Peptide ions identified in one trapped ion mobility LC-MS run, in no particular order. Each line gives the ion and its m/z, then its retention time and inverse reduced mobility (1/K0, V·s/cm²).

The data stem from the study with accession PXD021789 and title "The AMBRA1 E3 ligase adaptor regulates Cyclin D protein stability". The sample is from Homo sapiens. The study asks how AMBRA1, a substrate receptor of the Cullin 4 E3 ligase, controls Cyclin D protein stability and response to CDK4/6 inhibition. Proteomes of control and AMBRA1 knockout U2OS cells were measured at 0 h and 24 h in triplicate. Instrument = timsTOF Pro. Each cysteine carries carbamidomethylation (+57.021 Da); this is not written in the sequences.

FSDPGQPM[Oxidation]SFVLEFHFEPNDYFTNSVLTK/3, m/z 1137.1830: 34.8 min, 1/K0 1.128
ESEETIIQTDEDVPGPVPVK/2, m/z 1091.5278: 21.4 min, 1/K0 1.240
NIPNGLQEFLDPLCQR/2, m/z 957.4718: 31.8 min, 1/K0 1.142
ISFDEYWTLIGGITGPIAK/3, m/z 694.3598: 38.6 min, 1/K0 0.952
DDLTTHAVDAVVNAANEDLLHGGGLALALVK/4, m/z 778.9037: 40.1 min, 1/K0 1.029
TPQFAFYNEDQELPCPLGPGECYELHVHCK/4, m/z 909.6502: 26.2 min, 1/K0 1.027
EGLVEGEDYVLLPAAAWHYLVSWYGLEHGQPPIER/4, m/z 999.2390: 43.1 min, 1/K0 1.153
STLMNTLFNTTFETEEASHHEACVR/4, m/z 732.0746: 26.5 min, 1/K0 0.987
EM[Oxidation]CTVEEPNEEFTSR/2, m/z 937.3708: 13.2 min, 1/K0 1.099
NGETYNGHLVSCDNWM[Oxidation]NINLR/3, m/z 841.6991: 21.0 min, 1/K0 0.954
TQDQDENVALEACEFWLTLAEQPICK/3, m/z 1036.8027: 40.0 min, 1/K0 1.080
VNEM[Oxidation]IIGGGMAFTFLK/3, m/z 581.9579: 30.7 min, 1/K0 0.894
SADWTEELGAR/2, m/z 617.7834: 12.9 min, 1/K0 0.919
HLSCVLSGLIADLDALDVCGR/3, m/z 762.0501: 38.7 min, 1/K0 0.918
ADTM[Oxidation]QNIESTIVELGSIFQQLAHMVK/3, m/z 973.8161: 47.0 min, 1/K0 1.182
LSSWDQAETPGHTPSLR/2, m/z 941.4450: 15.9 min, 1/K0 1.118
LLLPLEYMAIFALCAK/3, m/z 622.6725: 45.9 min, 1/K0 0.911
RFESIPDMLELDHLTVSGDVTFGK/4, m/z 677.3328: 31.3 min, 1/K0 0.943
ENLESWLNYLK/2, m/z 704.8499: 31.4 min, 1/K0 1.002
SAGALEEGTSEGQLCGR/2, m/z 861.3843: 11.7 min, 1/K0 1.053
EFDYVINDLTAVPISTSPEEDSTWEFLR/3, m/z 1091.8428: 37.8 min, 1/K0 1.116
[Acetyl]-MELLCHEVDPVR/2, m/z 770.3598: 26.6 min, 1/K0 1.043
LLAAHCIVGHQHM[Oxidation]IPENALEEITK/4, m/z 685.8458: 20.4 min, 1/K0 0.962
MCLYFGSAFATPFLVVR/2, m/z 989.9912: 38.1 min, 1/K0 1.190
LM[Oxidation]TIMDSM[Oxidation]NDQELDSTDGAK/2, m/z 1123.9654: 16.2 min, 1/K0 1.222
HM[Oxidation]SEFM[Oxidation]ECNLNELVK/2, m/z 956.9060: 18.3 min, 1/K0 1.129
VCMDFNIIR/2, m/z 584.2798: 22.8 min, 1/K0 0.900
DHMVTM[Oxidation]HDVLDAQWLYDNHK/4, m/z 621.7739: 20.9 min, 1/K0 0.903
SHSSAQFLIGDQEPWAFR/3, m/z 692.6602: 25.2 min, 1/K0 0.881
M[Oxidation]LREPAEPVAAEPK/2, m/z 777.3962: 10.5 min, 1/K0 1.046
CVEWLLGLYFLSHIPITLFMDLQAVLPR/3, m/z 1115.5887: 47.3 min, 1/K0 1.137
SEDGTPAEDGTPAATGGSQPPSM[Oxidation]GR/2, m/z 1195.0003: 8.9 min, 1/K0 1.201
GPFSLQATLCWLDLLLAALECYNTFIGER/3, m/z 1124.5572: 47.2 min, 1/K0 1.256
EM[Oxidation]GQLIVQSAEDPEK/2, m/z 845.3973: 14.3 min, 1/K0 1.079